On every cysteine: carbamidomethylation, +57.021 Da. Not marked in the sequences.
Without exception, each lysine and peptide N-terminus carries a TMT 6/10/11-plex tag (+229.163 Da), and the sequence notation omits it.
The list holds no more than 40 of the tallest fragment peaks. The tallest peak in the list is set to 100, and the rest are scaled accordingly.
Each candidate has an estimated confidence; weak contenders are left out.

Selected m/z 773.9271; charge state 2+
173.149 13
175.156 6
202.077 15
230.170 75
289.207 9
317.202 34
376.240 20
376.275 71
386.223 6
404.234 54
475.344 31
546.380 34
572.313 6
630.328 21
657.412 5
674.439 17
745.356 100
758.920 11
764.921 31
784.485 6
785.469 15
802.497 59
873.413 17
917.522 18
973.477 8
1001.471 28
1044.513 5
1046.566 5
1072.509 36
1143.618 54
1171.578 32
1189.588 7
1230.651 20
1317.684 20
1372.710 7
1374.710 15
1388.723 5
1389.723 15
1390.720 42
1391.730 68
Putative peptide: SSPEDQQAVK
Conf.: confident, 99%
Elemental formula: C60[13C]8H113N15[15N]2O23; Monoisotopic mass: 1545.8404 Da; Precursor error: -0.5 ppm; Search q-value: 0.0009
Fragment annotation:
230.170	whole tag
289.207	a(1)
317.202	b(1)
376.240	a(2)
376.275	y(1)
386.223	b(2)-H2O
404.234	b(2)
475.344	y(2)
546.380	y(3)
572.313	y(8) 2+
630.328	b(4)
657.412	y(4)-NH3
674.439	y(4)
745.356	b(5)
764.921	prec-H2O 2+
785.469	y(5)-NH3
802.497	y(5)
873.413	b(6)
917.522	y(6)
973.477	a(7)
1001.471	b(7)
1044.513	a(8)
1046.566	y(7)
1072.509	b(8)
1143.618	y(8)
1171.578	b(9)
1230.651	y(9)

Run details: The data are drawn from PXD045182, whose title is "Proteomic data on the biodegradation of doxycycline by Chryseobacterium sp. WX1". The specimen is from Chryseobacterium sp. P567. Proteins were proteolysed with trypsin. Mass spectrometer Orbitrap Exploris 480, fragmentation HCD.